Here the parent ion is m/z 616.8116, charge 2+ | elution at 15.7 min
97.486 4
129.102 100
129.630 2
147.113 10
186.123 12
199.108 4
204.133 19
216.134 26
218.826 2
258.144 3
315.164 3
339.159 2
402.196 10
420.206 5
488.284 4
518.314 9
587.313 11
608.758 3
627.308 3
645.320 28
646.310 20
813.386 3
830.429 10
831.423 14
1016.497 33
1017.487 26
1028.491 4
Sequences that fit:
1. SKGEGKPQSEGK isolated at M+1: 0.90
Calculated mass: 1230.6204 Da; Explained intensity: 75%; Bonds covered: 6 of 11; Source protein: Transcription elongation factor A like 5 (TCEAL5, F6XD25); Residues: 78-89; Taxon: Macaca mulatta; Observed mass: 1231.609 Da (M+1 peak)
Ions assigned:
* 129.10 = y1-H2O
* 147.11 = y1
* 186.12 = y2-H2O
* 199.11 = b2-NH3
* 204.13 = y2
* 216.13 = b2
* 315.16 = y3-H2O
* 402.20 = b4
* 420.21 = y4
* 587.31 = b6
* 627.31 = y6-H2O
* 645.32 = y6
* 830.43 = y8
* 1016.50 = y10
* 1028.49 = b10

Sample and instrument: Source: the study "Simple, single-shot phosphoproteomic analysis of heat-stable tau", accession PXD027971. Organisms in this study: Macaca mulatta and Rattus norvegicus. Sample conditions: material: dorsolateral prefrontal cortex; time: 7 years of age; age group: young; extract: heat-stable fraction, TiO2 phosphopeptide enrichment. Digestion of the proteins employed trypsin. Source instrument: Q Exactive.